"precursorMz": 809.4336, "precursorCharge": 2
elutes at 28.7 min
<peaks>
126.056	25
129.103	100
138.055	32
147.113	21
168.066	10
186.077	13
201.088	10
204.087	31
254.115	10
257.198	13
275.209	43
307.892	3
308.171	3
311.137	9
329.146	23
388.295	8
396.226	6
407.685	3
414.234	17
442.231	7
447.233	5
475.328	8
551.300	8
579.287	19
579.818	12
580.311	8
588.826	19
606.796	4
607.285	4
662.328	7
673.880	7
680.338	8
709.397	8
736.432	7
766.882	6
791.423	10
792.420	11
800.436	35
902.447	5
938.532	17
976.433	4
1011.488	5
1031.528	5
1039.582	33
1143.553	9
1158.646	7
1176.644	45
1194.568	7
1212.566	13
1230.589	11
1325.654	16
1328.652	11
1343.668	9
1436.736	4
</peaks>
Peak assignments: 147.11 y1 +K | 275.21 y2 +K | 388.30 y3 +I | 475.33 y4 +S | 736.43 y6 +FN | 938.53 y8 +TT | 1039.58 y9 +T | 1176.64 y10 +H | 588.83 y10 2+ | 673.88 y12 2+ +GI | 709.40 y13 2+ +A | 201.09 b2 +EA | 329.15 b4 +AG | 442.23 b5 +I | 579.29 b6 +H | 680.34 b7 +T | 1143.55 b11 | 1230.59 b12 +S | 1343.67 b13 +I | 129.10 y1-H2O | 257.20 y2-H2O | 1158.65 y10-H2O | 579.82 y10-H2O 2+ | 580.31 y10-NH3 2+ | 254.12 b3-H2O | 311.14 b4-H2O | 662.33 b7-H2O | 1011.49 b10-H2O | 1212.57 b12-H2O | 606.80 b12-H2O 2+ | 607.29 b12-NH3 2+ | 1325.65 b13-H2O | 414.23 a5 | 551.30 a6 | 800.44 prec-H2O 2+ | 308.17 internal-GIH
Call: EAAGIHTTTFNSIKK
Estimated probability: 99%
Other candidates: none in contention
Calculated monoisotopic mass: 1616.8522 Da
Precursor mass error: +0.3 ppm
Backbone bonds with an ion: 11 of 14
Protein match: Actin-1 (ACT1, Q8I4X0)
Position in protein: 271-285
Precursor neutral mass: 1616.853 Da

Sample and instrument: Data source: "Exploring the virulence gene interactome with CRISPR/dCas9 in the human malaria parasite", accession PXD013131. organism=Plasmodium falciparum 3D7. Experimental condition: strain: 3D7. Enzyme used for proteolysis: trypsin. Instrument: Q Exactive HF-X, HCD.